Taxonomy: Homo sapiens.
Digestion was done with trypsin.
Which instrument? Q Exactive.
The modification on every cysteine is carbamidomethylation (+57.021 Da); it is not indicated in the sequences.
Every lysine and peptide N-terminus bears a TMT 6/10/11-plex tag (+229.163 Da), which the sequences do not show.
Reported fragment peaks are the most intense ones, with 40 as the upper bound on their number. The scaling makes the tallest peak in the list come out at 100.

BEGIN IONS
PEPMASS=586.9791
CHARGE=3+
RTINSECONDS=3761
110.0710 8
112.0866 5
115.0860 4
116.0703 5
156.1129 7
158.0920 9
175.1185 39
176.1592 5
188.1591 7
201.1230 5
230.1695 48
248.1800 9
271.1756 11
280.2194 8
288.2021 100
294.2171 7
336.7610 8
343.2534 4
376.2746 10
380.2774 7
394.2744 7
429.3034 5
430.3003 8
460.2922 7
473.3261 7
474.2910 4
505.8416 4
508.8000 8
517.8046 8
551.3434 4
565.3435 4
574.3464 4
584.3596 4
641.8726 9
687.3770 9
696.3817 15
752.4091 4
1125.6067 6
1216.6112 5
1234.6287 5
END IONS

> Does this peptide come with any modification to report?
Reportable modification: yes; phosphorylation on S5.

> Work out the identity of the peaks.
- y2, 288.2021
- tag ion, 230.1695
- y1, 175.1185
- y2-NH3, 271.1756
- y1-NH3, 158.0920
- b8-H3PO4^2, 687.3770
- b5-H3PO4^2, 508.8000
- b3^2, 394.2744
- b1^2, 294.2171
- R-NH3 immonium, 112.0866
- internal-LS, 201.1230
- b4^2, 474.2910
- b6-H3PO4^2, 565.3435

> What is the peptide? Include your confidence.
  KLSCS[Phospho]LEDLR, probability 98%

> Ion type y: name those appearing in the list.
y1 and y2.

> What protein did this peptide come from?
Liprin-beta-2 (PPFIBP2, Q8ND30), residues 383 to 392.